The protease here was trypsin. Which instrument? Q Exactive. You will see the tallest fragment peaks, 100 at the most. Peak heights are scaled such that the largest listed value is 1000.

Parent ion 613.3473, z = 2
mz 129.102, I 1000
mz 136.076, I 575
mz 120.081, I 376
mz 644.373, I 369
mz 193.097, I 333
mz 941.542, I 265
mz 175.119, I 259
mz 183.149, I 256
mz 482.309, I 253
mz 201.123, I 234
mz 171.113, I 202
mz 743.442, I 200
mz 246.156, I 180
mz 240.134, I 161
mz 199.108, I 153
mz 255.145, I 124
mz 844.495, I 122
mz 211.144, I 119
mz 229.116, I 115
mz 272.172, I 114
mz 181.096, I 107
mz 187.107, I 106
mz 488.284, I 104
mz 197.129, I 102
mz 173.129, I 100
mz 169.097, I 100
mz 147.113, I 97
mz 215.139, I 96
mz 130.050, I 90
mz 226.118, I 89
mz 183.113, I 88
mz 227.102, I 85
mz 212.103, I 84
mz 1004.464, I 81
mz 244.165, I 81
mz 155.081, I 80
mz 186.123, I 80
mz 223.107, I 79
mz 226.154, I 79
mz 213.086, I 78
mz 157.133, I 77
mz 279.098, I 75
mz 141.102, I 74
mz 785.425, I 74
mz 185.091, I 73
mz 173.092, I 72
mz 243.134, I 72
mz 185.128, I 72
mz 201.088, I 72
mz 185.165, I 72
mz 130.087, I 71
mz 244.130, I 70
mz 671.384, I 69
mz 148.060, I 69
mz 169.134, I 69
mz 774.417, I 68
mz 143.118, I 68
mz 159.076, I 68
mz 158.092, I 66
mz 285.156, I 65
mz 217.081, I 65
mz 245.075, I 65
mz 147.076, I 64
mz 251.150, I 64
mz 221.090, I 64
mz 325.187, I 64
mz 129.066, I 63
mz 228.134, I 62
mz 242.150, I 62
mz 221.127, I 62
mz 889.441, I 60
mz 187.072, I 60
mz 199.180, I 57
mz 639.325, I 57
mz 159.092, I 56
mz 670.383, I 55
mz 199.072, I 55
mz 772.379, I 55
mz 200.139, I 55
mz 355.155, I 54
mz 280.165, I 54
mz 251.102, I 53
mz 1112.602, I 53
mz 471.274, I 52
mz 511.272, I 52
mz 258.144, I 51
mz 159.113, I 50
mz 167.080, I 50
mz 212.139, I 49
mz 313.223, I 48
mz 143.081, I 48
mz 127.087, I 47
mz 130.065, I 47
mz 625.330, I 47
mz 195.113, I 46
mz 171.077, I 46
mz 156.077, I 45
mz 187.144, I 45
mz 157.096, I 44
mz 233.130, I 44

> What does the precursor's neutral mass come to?
1224.680 Da = 2 × (m/z − 1.00728).

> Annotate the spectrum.
y1 +R	175.119
y2 +A	246.156
y4 +LE	488.284
y6 +GV	644.373
y7 +V	743.442
y8 +T	844.495
y9 +P	941.542
y9++	471.274
y11 +GN	1112.602
b2 +IG	171.113
b3 +N	285.156
y1-NH3	158.092
a2	143.118

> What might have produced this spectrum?
IGNPTVGVLEAR
Conf.: 0.99
Competing matches: nothing close

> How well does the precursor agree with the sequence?
Calculated m/z: 613.3486; error: -2.1 ppm.